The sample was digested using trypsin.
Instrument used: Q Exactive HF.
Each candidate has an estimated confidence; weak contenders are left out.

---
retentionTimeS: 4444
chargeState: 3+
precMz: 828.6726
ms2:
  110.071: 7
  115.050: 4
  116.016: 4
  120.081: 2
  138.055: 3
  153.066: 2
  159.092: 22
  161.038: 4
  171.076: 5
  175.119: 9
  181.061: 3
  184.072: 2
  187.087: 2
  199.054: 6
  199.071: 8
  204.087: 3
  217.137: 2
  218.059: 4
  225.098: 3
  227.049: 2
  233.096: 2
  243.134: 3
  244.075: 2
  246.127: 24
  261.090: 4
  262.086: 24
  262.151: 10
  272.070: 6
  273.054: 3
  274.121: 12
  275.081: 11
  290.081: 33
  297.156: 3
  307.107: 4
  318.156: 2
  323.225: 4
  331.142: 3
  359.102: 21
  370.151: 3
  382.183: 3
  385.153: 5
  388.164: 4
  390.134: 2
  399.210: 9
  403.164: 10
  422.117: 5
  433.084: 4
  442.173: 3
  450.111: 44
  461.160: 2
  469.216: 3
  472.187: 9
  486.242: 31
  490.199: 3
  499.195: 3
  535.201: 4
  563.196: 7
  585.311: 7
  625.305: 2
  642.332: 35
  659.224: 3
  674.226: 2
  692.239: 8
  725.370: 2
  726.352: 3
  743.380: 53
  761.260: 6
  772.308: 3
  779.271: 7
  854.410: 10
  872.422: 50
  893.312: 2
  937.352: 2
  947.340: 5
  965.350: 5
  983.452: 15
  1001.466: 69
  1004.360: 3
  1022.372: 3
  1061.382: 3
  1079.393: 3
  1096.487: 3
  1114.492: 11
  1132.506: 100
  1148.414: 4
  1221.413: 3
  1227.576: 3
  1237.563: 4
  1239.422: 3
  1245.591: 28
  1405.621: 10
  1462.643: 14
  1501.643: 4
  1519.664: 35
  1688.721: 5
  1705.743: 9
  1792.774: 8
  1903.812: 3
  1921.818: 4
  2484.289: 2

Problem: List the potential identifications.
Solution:
  C(cam)EC(cam)IESWGGC(cam)IMEETGVSHSR | 0.99

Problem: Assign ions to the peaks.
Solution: imm. H at 110.07, int. GG at 115.05, imm. W at 159.09, y(1) at 175.12, int. GC(cam) at 218.06, int. SH at 225.10, int. ME-CO at 233.10, int. IE at 243.13, int. C(cam)I-CO at 246.13, int. ME at 261.09, a(2) at 262.09, y(2) at 262.15, b(2)-H2O at 272.07, int. C(cam)I at 274.12, int. GGC(cam) at 275.08, b(2) at 290.08, int. SWG at 331.14, y(3)-NH3 at 382.18, int. EC(cam)I-H2O at 385.15, int. SWGG at 388.16, int. MEE at 390.13, y(3) at 399.21, int. EC(cam)I at 403.16, a(3) at 422.12, b(3) at 450.11, int. WGGC(cam) at 461.16, y(4)-NH3 at 469.22, y(4) at 486.24, int. C(cam)IES at 490.20, a(4) at 535.20, b(4) at 563.20, y(5) at 585.31, y(6)-NH3 at 625.31, y(6) at 642.33, b(5)-H2O at 674.23, b(5) at 692.24, y(7)-H2O at 725.37, y(7)-NH3 at 726.35, y(7) at 743.38, b(6)-H2O at 761.26, b(6) at 779.27, y(8)-H2O at 854.41, y(8) at 872.42, a(7) at 937.35, b(7)-H2O at 947.34, b(7) at 965.35, y(9)-H2O at 983.45, y(9) at 1001.47, b(8)-H2O at 1004.36, b(8) at 1022.37, b(9)-H2O at 1061.38, b(9) at 1079.39, y(10)-H2O at 1114.49, y(10) at 1132.51, b(10)-H2O at 1221.41, y(11)-H2O at 1227.58, b(10) at 1239.42, y(11) at 1245.59, y(12) at 1405.62, y(13) at 1462.64, y(14)-H2O at 1501.64, y(14) at 1519.66, y(15)-NH3 at 1688.72, y(15) at 1705.74, y(16) at 1792.77, y(17)-H2O at 1903.81, y(17) at 1921.82

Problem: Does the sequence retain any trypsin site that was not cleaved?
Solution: No missed cleavages.

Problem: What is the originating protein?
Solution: ADAM metallopeptidase domain 23 (Adam23, A0A8I6AMQ9), residues 446 to 466; number of other genes with the same peptide: 1.

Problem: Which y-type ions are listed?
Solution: y1, y2, y3, y4, y5, y6, y7, y8, y9, y10, y11, y12, y13, y14, y15, y16 and y17.

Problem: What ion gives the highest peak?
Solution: The ion at m/z 1132.506 is y(10), corresponding to the last 10 residues (MEETGVSHSR), charge 1+.